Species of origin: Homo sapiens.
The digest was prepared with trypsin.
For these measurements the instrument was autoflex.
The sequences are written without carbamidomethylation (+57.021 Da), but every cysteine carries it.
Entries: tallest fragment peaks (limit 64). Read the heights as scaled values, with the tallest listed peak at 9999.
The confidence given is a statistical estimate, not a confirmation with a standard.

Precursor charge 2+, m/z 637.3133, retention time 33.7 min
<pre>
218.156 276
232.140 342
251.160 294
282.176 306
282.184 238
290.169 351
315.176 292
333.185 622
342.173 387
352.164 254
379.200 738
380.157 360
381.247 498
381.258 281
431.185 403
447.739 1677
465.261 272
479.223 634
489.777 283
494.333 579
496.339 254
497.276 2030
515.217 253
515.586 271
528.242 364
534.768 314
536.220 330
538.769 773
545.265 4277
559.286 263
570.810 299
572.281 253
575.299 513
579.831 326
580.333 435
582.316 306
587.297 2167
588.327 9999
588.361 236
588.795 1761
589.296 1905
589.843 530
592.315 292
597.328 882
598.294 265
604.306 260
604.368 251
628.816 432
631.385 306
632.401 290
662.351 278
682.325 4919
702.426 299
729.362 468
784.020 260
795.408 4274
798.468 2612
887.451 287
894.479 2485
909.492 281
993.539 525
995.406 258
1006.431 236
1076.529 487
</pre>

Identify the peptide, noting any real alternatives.
S(ph)IVVIHPDTGR
ID confidence: 0.99

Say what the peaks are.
{"232.140": "y2+", "282.184": "b3-H3PO4+", "315.176": "y3-H2O+", "333.185": "y3+", "352.164": "a3+", "380.157": "b3+", "381.247": "b4-H3PO4+", "431.185": "y4-NH3+", "447.739": "y8++", "479.223": "b4+", "494.333": "b5-H3PO4+", "497.276": "y9++", "528.242": "y5-NH3+", "545.265": "y5+", "588.327": "p-H3PO4++", "592.315": "b5+", "628.816": "p-NH3++", "631.385": "b6-H3PO4+", "682.325": "y6+", "729.362": "b6+", "795.408": "y7+", "894.479": "y8+", "993.539": "y9+"}

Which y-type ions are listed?
y2, y3, y5, y6, y7, y8 and y9.